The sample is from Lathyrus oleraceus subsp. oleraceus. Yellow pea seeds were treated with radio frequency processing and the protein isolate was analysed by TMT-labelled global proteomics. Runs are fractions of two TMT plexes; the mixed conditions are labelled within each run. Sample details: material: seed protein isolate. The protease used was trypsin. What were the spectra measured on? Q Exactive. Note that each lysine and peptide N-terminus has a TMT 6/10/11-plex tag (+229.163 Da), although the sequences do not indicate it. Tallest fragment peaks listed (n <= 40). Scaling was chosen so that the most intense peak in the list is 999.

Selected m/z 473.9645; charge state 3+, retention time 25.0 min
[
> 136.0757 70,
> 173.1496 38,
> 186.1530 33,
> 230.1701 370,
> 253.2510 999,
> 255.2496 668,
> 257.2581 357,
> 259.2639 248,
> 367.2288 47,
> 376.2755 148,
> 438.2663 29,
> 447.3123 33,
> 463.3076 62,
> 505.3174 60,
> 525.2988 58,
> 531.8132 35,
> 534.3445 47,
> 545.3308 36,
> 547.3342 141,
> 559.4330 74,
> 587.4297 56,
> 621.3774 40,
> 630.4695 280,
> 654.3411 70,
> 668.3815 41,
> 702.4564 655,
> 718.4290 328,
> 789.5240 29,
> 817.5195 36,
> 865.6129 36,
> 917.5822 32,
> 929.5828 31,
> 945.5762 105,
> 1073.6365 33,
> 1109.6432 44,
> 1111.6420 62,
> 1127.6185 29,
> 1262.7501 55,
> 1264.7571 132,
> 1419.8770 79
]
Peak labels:
376.2755,y1 +K
463.3076,y2 +S
534.3445,y3 +A
621.3774,y4 +S
718.4290,y5 +P
587.4297,b1 +K
702.4564,b2 +D
559.4330,a1
1419.8770,parent
230.1701,cleaved tag
Suggested sequence: KDPSASK
Probability: 99%
Modified residues: only the fixed ones; Formula: C54[13C]12H113N12[15N]3O18; Calculated mass: 1418.8702 Da; Share of listed intensity explained: 32%; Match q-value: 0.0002; From protein: Elongation factor 1-alpha (KIW84_076757, A0A9D4VXP6); Location: 432-438; Species: Pisum sativum; Precursor neutral mass: 1418.872 Da; Order not shown by the fragments: none